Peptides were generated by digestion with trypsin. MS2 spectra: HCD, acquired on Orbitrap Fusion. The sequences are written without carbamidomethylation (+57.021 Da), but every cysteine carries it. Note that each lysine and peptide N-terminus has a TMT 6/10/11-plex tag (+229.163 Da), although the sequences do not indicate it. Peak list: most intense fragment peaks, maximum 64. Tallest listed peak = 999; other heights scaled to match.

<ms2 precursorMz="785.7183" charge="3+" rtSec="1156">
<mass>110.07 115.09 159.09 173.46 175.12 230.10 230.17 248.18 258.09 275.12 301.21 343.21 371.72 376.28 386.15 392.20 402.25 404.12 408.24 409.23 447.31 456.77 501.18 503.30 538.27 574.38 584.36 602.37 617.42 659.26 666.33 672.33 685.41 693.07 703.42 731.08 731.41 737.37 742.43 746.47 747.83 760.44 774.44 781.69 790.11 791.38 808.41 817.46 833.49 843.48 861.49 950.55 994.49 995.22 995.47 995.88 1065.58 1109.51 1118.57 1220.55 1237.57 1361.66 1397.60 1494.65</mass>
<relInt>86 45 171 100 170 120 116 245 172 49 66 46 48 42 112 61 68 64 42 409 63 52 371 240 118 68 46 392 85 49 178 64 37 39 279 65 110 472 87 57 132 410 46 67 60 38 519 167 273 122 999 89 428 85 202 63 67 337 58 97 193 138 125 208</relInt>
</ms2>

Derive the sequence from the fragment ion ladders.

The precursor's neutral mass is 2354.133 Da, given m/z 785.7183 and charge 3+.

The y-ion series, read from the C-terminus, with a start of 19.018 (water plus a proton):
y1 175.12: +156.10 = R
y3 409.23: +234.11 = tentatively A + Y, or F + S, or H + P, order unknown
y4 538.27: +129.04 = E
y5 666.33: +128.06 = Q
y6 737.37: +71.04 = A
y7 808.41: +71.04 = A
y8 994.49: +186.08 = W
y9 1109.51: +115.02 = D
y10 1237.57: +128.06 = Q
y11 1397.60: +160.03 = C(+57.02)
y12 1494.65: +97.05 = P
Going from the last y ion to the whole peptide (MH+): 860.49 = a gap, left open

The b series goes from the N-terminus, and its starting value is a proton (1.007):
b1 301.21: +300.20 = A with the terminal +229.16
b2 402.25: +101.04 = T
b3 503.30: +101.05 = T
b4 602.37: +99.07 = V
b5 703.42: +101.05 = T
b6 760.44: +57.02 = G
b7 861.49: +101.05 = T
b9 1118.57: +257.08 = tentatively C(+57.02) + P, order unknown
b11 1361.66: +243.09 = tentatively D + Q, or E + N, or G + W, order unknown

Putting the steps together: ATTVTGTPCQDWAAQE(234.11 Da)R. This is not a full sequence.

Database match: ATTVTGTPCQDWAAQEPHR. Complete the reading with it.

234.11: PH, 234.112 by calculation
Peptide mass: 2354.128 Da (calculated).

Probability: 0.99
Labelled peaks: 861.49 -> b7, 808.41 -> y7, 737.37 -> y6, 994.49 -> y8, 760.44 -> b6, 409.23 -> y3, 602.37 -> b4, 501.18 -> internal PCQD, 1109.51 -> y9, 703.42 -> b5, 833.49 -> a7, 503.30 -> b3, 1494.65 -> y12, 1237.57 -> y10, 666.33 -> y5, 258.09 -> internal PC, 159.09 -> W immonium, 175.12 -> y1, 1361.66 -> b11, 747.83 -> y12^2, 1397.60 -> y11, 843.48 -> b7-18, 230.10 -> internal PC-28, 538.27 -> y4, 230.17 -> tag ion, 386.15 -> internal PCQ, 1220.55 -> y10-17, 742.43 -> b6-18, 110.07 -> H immonium, 574.38 -> a4, 402.25 -> b2, 301.21 -> b1, 404.12 -> internal CQD, 392.20 -> y3-17, 1118.57 -> b9, 584.36 -> b4-18, 791.38 -> y7-17, 685.41 -> b5-18